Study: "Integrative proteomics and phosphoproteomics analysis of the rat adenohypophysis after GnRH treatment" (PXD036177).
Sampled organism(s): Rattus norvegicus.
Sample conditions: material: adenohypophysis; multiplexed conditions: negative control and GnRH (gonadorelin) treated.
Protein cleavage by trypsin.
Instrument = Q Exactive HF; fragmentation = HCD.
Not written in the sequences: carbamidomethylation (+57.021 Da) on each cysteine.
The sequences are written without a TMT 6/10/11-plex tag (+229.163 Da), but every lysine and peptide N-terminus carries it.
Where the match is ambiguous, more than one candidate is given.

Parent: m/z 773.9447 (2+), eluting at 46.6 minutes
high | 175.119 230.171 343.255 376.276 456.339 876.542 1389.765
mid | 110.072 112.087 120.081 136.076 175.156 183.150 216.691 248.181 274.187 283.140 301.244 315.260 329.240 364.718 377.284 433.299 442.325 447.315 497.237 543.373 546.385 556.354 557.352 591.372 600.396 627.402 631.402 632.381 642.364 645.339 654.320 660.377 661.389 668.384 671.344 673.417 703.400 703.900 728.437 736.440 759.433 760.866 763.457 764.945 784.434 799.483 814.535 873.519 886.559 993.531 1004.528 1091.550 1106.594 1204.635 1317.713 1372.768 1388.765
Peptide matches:
1. LLSGYLPANVDR, almost certain, 99%
Elemental formula: C67[13C]4H116N17[15N]O20
Monoisotopic mass: 1545.8718 Da
Mass error: +2.0 ppm
Matched intensity: 54%
Order taken from the database: P7-D11
Annotation: y1 = 175.12, y6 = 671.34, y7 = 784.43, y9 = 1004.53, y10 = 1091.55, y11 = 1204.64, b1 = 343.26, b2 = 456.34, b3 = 543.37, b4 = 600.40, b5 = 763.46, b6 = 876.54, b11 = 1372.77, y6-NH3 = 654.32, a1 = 315.26, prec-H2O^2 = 764.95, int(PAN) = 283.14, int(PANVD) = 497.24, Imm-R-NH3 = 112.09, Imm-Y = 136.08, cleaved tag = 230.17